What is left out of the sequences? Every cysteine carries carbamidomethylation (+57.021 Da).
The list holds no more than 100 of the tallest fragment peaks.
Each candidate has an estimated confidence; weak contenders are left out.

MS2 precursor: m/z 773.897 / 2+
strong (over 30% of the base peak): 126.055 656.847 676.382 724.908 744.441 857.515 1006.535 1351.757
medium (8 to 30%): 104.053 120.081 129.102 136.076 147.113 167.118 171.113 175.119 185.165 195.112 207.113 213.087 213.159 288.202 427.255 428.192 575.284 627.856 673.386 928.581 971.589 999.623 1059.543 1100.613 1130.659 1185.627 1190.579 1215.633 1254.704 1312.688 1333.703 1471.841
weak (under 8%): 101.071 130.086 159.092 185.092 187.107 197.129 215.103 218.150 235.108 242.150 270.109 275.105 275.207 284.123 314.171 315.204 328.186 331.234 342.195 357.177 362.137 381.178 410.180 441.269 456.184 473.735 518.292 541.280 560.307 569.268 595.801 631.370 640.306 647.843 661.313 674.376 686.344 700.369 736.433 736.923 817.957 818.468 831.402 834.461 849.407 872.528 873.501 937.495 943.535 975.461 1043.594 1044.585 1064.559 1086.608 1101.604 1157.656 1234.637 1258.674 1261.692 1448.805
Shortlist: {"FSPDGWLALNDLAK": "very high"}
PTMs: none
Formula: C72H107N17O21
Calculated mass: 1545.7827 Da
Matched intensity: 19%
Cleavages seen: 11 of 13
Neutral mass: 1545.779 Da
Order not shown by the fragments: L7-A8, N10-D11
Marked peaks: 857.515: y8, 656.847: y12(2+), 1100.613: y10, 120.081: imm F, 673.386: y6, 207.113: a2, 1312.688: y12, 1215.633: y11, 147.113: y1, 129.102: y1-H2O, 235.108: b2, 560.307: y5, 1043.594: y9, 218.150: y2, 700.369: y13(2+), 159.092: imm W, 130.086: y1-NH3, 647.843: y12-H2O(2+), 331.234: y3

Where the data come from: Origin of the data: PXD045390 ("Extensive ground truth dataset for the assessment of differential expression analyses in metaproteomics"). Cleaved with trypsin. Run on Orbitrap Exploris 480, fragmented with HCD.